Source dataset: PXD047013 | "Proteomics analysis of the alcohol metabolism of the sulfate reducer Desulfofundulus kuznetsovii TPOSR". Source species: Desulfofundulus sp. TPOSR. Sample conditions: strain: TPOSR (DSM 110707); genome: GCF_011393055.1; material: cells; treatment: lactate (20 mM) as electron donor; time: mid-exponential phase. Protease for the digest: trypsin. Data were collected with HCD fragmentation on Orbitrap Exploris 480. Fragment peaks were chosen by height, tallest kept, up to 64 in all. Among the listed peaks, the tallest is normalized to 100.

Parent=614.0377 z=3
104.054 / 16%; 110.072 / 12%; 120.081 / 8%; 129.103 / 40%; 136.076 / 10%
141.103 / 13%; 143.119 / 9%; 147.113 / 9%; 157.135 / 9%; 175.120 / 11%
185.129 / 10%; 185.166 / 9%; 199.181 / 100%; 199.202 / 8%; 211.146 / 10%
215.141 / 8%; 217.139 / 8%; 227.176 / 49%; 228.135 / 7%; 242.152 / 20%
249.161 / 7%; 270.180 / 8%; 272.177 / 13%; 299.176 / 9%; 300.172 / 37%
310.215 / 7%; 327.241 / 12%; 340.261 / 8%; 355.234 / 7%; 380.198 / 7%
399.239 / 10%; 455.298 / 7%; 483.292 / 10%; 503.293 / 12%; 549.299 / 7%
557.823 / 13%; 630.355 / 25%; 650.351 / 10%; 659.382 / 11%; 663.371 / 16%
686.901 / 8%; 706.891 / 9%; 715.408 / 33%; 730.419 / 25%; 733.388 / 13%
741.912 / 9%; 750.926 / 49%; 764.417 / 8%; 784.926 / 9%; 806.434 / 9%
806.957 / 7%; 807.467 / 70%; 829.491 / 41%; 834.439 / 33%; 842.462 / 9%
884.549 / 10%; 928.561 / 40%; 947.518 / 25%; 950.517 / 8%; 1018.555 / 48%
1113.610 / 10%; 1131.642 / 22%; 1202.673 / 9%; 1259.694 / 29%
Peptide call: LILAGIGALALTTERAEK [0.99]
Modifications: none
Elemental formula: C82H146N22O25
Error: +4.5 ppm
Precursor neutral mass: 1839.091 Da
Stretches of unproven order: T13-E14, R15-E17
Assignments:
* 129.103 = y1-H2O+
* 147.113 = y1+
* 157.135 = int LA-CO
* 185.129 = int LA
* 199.181 = a2+
* 215.141 = int LT
* 227.176 = b2+
* 228.135 = int GIG
* 242.152 = int LAG
* 340.261 = b3+
* 355.234 = int ILAG
* 503.293 = y4+
* 630.355 = y12++
* 686.901 = y13++
* 706.891 = y14-NH3++
* 715.408 = y14++
* 733.388 = y6+
* 741.912 = y15-H2O++
* 750.926 = y15++
* 807.467 = y16++
* 834.439 = y7+
* 947.518 = y8+
* 1018.555 = y9+
* 1131.642 = y10+
* 1202.673 = y11+
* 1259.694 = y12+